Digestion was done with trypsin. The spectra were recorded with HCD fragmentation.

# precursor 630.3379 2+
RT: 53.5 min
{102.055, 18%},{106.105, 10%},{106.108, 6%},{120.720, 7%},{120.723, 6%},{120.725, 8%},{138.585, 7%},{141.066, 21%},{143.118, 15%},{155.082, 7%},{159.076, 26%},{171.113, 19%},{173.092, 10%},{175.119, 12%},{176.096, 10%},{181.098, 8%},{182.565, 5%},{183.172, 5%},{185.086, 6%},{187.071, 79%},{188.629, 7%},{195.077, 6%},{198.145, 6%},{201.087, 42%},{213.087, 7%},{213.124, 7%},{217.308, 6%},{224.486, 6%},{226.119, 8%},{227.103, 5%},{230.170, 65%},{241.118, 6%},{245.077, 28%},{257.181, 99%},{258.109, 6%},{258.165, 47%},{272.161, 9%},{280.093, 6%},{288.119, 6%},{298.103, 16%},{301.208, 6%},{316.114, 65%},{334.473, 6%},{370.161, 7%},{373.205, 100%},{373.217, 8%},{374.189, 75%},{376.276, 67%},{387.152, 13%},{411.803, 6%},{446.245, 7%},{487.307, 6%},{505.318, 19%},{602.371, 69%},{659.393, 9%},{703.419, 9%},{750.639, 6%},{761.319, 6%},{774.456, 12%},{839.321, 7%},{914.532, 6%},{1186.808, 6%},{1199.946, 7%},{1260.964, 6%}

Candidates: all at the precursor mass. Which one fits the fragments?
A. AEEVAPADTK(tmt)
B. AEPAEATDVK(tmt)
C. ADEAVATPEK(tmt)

Option C. Compare the matched b and y ions: 2 for A, 3 for B and 8 for C.

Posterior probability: 99%
Fragment annotation: 102.06 is immonium E, 159.08 is a2+, 187.07 is b2+, 230.17 is whole tag, 272.16 is VAT internal, 288.12 is a3+, 298.10 is b3-H2O+, 316.11 is b3+, 376.28 is y1+, 387.15 is b4+, 487.31 is y2-H2O+, 505.32 is y2+, 602.37 is y3+, 703.42 is y4+, 774.46 is y5+